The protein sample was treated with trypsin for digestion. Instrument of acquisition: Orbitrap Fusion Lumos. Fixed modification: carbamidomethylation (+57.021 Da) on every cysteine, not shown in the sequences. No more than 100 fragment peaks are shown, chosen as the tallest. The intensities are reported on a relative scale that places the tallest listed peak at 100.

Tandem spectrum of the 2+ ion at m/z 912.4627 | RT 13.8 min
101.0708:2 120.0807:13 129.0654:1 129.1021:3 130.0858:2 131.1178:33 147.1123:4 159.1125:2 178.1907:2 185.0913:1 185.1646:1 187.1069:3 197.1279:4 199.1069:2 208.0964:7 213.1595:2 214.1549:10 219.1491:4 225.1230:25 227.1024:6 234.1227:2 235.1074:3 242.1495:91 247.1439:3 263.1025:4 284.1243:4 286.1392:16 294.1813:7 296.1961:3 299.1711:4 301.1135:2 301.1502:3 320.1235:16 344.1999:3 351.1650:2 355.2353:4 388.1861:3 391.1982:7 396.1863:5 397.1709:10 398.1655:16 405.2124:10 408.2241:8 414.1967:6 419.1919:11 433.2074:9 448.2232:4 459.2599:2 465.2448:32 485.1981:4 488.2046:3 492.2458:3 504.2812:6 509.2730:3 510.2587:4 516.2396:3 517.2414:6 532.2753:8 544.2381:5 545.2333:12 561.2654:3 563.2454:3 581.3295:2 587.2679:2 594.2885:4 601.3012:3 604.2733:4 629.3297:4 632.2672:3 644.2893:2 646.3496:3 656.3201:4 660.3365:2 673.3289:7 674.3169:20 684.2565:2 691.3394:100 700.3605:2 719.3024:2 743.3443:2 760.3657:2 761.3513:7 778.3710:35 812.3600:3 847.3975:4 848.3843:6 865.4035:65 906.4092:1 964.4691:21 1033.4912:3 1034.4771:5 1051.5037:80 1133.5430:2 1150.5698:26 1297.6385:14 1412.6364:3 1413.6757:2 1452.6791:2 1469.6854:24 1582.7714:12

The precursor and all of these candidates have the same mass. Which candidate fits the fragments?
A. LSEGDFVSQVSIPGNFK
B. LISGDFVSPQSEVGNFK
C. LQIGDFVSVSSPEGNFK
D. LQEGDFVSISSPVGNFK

C, LQIGDFVSVSSPEGNFK.

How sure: very high, 99%
Peak identities:
m/z 101.07: imm Q
m/z 120.08: imm F
m/z 129.10: y1-H2O+
m/z 130.09: y1-NH3+
m/z 147.11: y1+
m/z 159.11: internal VS-CO
m/z 185.09: internal SP
m/z 187.11: internal VS
m/z 199.11: internal PE-CO
m/z 214.15: a2+
m/z 219.15: internal FV-CO
m/z 225.12: b2-NH3+
m/z 227.10: internal PE
m/z 235.11: internal DF-CO
m/z 242.15: b2+
m/z 247.14: internal FV
m/z 263.10: internal DF
m/z 284.12: internal PEG
m/z 286.14: internal IGD
m/z 294.18: y2+
m/z 299.17: internal QIG
m/z 301.11: internal EGN
m/z 320.12: internal GDF
m/z 355.24: b3+
m/z 391.20: y3-NH3+
m/z 398.17: internal PEGN
m/z 408.22: y3+
m/z 414.20: internal QIGD
m/z 419.19: internal GDFV
m/z 433.21: y8++
m/z 448.22: y4-NH3+
m/z 465.24: y4+
m/z 509.27: b5-H2O+
m/z 510.26: b5-NH3+
m/z 545.23: internal PEGNF
m/z 594.29: y5+
m/z 673.33: y6-H2O+
m/z 674.32: y6-NH3+
m/z 691.34: y6+
m/z 760.37: y7-H2O+
m/z 761.35: y7-NH3+
m/z 778.37: y7+
m/z 847.40: y8-H2O+
m/z 848.38: y8-NH3+
m/z 865.40: y8+
m/z 964.47: y9+
m/z 1033.49: y10-H2O+
m/z 1034.48: y10-NH3+
m/z 1051.50: y10+
m/z 1133.54: y11-NH3+
m/z 1150.57: y11+
m/z 1297.64: y12+
m/z 1469.69: y14+
m/z 1582.77: y15+